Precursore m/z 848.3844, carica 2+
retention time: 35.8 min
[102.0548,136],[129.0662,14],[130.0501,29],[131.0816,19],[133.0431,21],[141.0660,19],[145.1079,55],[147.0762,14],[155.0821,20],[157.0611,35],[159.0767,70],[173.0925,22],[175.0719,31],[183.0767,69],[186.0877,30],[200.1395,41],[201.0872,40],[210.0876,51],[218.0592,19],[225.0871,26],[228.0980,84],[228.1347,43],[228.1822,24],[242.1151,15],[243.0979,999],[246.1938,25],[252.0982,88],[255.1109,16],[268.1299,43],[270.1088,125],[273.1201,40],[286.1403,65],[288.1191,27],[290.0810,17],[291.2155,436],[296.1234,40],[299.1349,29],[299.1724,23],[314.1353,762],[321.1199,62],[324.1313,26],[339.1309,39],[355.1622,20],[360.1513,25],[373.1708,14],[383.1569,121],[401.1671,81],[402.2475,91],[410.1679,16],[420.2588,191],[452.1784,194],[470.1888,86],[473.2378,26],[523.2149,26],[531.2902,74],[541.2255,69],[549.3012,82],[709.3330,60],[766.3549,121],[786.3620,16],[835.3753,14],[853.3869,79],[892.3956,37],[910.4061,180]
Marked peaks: E immonium at 102.0548 | internal-AS-CO at 131.0816 | C(cam) immonium at 133.0431 | internal-AS-H2O at 141.0660 | cleaved tag at 145.1079 | internal-SS-CO at 147.0762 | internal-SS-H2O at 157.0611 | internal-AS at 159.0767 | internal-EA-CO at 173.0925 | internal-SS at 175.0719 | internal-EA-H2O at 183.0767 | internal-AN at 186.0877 | internal-NL-CO at 200.1395 | internal-EA at 201.0872 | internal-GC[Carbamidomethyl] at 218.0592 | b2-H2O at 225.0871 | internal-NL at 228.1347 | b2 at 243.0979 | internal-SAN-H2O at 255.1109 | internal-EAS-H2O at 270.1088 | internal-SAN at 273.1201 | a3 at 286.1403 | internal-EAS at 288.1191 | internal-C[Carbamidomethyl]E at 290.0810 | y1 at 291.2155 | b3-H2O at 296.1234 | internal-ANL at 299.1724 | b3 at 314.1353 | internal-SSAN at 360.1513 | a4 at 373.1708 | b4-H2O at 383.1569 | b4 at 401.1671 | y2-H2O at 402.2475 | y2 at 420.2588 | b5-H2O at 470.1888 | y3-H2O at 531.2902 | b6-H2O at 541.2255 | y3 at 549.3012 | y4 at 709.3330 | y5 at 766.3549 | b8 at 786.3620 | y6-H2O at 835.3753 | y6 at 853.3869 | y7-H2O at 892.3956 | y7 at 910.4061
Candidate: [Acetyl]-AEASSANLGSGC[Carbamidomethyl]EEK[iTRAQ4plex] - secure, 99%
Formula: C64[13C]3H110N19[15N]O29S | Calculated mass: 1694.7539 Da | Error: +0.2 ppm | Explained intensity: 85% | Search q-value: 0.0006 | Protein match: Polyamine-modulated factor 1 (PMF1, Q6P1K2) | Protein positions: 2-16 | Species: Homo sapiens | Observed mass: 1694.754 Da | Order not fixed by the main ion series: A1-E2, S5-L8

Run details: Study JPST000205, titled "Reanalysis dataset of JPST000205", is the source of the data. The biological material was derived from Homo sapiens. Sample conditions: strain: HCT116; material: cells; health: colorectal cancer; itraq mix: metastatic clone (116, 117) vs non-metastatic parent clone (114, 115). Proteolysis: trypsin. The instrument was LTQ Orbitrap Velos.